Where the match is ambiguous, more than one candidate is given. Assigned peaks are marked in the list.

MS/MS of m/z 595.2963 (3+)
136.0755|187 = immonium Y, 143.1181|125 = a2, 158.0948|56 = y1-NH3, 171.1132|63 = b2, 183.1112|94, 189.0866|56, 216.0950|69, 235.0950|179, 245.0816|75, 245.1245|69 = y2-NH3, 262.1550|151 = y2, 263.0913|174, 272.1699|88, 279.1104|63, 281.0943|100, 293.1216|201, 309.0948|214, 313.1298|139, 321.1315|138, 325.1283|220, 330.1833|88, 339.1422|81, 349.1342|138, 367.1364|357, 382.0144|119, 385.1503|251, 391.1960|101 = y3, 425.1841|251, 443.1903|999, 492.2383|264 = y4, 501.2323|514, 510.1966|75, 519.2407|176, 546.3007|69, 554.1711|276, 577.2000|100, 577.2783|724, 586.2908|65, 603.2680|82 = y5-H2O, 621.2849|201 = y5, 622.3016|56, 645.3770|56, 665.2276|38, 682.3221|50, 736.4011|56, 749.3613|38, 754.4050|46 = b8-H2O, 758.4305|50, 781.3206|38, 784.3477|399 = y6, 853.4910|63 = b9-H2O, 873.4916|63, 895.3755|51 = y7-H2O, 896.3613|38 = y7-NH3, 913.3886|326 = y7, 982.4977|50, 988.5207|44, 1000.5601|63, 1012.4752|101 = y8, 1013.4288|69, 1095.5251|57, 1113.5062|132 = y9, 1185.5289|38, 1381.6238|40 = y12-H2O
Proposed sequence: GITINTATVEYETESR
ID confidence: near certain
Not ruled out: n/a
Mods: none | Monoisotopic mass: 1782.8636 Da | Precursor error: +2.0 ppm | Bond coverage: 9 of 15 | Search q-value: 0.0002 | Neutral mass: 1782.867 Da | Residues the ladder does not order: G1-I2, T3-A7, S15-R16

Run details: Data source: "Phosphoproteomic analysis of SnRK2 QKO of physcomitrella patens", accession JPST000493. Sample details: organism: Physcomitrella patens. The digestion used trypsin. MS instrument: TripleTOF 5600.